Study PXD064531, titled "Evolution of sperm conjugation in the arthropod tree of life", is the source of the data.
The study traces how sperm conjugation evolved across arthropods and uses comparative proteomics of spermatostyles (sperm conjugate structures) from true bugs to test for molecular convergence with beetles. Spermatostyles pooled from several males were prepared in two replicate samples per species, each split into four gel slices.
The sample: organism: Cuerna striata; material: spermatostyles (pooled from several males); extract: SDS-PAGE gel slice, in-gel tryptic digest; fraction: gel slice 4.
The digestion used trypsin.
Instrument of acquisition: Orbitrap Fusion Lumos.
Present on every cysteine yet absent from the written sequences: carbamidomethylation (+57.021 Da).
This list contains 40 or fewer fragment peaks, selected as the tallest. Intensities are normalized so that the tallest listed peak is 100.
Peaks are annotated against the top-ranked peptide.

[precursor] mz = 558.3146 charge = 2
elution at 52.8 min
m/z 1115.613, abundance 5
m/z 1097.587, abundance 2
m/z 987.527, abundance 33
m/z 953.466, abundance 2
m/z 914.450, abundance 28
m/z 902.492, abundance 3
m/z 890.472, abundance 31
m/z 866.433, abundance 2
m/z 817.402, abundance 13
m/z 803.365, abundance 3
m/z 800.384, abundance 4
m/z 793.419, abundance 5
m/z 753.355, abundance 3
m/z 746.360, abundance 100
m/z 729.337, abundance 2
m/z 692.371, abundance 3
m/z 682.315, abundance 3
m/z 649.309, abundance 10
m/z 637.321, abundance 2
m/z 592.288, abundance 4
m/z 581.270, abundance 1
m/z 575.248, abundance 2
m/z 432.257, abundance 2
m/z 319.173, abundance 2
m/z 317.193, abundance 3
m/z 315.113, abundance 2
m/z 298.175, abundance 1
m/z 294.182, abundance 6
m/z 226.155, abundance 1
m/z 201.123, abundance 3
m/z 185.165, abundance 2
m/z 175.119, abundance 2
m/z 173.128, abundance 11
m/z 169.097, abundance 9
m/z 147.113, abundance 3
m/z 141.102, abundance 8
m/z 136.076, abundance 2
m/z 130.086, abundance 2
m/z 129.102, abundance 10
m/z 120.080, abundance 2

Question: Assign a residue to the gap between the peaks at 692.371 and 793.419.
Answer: The residue matching the gap of 101.048 is threonine (T), residue mass 101.048.

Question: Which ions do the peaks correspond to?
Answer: F immonium at 120.080 | y1 at 175.119 | b2 at 226.155 | y3 at 317.193 | y6 at 692.371 | y7 at 793.419 | y8 at 890.472 | y9 at 987.527 | precursor at 1115.613

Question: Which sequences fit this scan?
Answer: KPPTFLDAAR (0.99)
Likely interfering peptide: SLPAPGCISGR, 2+, precursor 557.79. Ions: b2 at 201.123 | b3 at 298.175 | y3 at 319.173 | y4 at 432.257 | y5 at 592.288 | y6 at 649.309 | y7 at 746.360 | y8 at 817.402 | y9 at 914.450